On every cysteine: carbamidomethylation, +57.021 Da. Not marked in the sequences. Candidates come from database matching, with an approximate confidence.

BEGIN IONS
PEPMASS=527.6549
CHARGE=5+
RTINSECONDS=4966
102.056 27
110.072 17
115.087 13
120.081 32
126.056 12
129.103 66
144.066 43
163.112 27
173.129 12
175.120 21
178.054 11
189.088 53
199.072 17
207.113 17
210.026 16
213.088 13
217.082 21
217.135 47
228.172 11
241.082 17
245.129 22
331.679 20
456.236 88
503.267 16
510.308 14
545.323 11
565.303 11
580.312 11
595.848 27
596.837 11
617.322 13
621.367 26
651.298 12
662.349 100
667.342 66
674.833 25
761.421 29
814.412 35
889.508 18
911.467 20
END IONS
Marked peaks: 102.06 imm E, 110.07 imm H, 120.08 imm F, 175.12 y1+, 189.09 a2+, 199.07 b2-H2O+, 217.08 b2+, 331.68 y5++, 545.32 y9++, 565.30 y4+, 595.85 y10++, 662.35 y5+, 761.42 y6+, 889.51 y7+
Candidate: DTEEEDFHVDQVTTVKVPMMKR
Certainty: 90%
Other contenders: n/a
Elemental formula: C112H180N30O39S2; Error: -3.2 ppm; Cleavages seen: 8 of 21; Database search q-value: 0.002; Protein: Alpha-1-antitrypsin (SERPINA1, P01009); Organism: Homo sapiens; Measured neutral mass: 2633.238 Da; Residues whose order the peaks leave open: D1-T2, E3-V12, T14-V15, M19-K21
Looks chimeric with: AAPFSLEYR, 2+, precursor 527.27. Ions: 580.31 y4+, 667.34 y5+, 814.41 y6+, 911.47 y7+

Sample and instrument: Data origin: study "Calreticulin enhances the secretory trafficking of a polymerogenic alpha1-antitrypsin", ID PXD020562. Origin (species): Homo sapiens. Conditions of this sample: strain: Huh7.5; material: hepatoma cells; treatment: transfected with eYFP-ATZ; extract: GFP-Trap pull-down of eYFP-ATZ. Proteins were proteolysed with trypsin. For these spectra the fragmentation method was HCD.